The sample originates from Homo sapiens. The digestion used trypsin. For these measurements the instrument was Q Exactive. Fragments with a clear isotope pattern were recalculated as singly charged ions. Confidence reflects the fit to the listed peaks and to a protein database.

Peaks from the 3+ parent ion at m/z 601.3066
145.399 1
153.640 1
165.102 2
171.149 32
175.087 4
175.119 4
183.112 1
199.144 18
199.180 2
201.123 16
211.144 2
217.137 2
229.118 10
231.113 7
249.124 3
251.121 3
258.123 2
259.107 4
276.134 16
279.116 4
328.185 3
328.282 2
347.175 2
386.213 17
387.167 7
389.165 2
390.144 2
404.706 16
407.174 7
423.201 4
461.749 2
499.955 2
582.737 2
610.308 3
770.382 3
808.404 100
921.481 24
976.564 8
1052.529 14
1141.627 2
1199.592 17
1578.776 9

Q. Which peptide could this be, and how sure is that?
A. VVEFQFMLPTSHPNR (99%)

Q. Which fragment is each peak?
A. 171.149 a2; 175.119 y1; 199.144 b2; 201.123 int VE-CO; 211.144 int LP; 229.118 int VE; 251.121 int FM-CO; 276.134 int FQ; 279.116 int FM; 328.185 b3; 347.175 y6-H2O++; 386.213 y3; 404.706 y7++; 407.174 int QFM; 423.201 int FQF; 610.308 y5; 808.404 y7; 921.481 y8; 1052.529 y9; 1199.592 y10

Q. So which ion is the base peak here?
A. The signal at m/z 808.404 is annotated y7: the last 7 residues (PTSHPNR), charge 1+.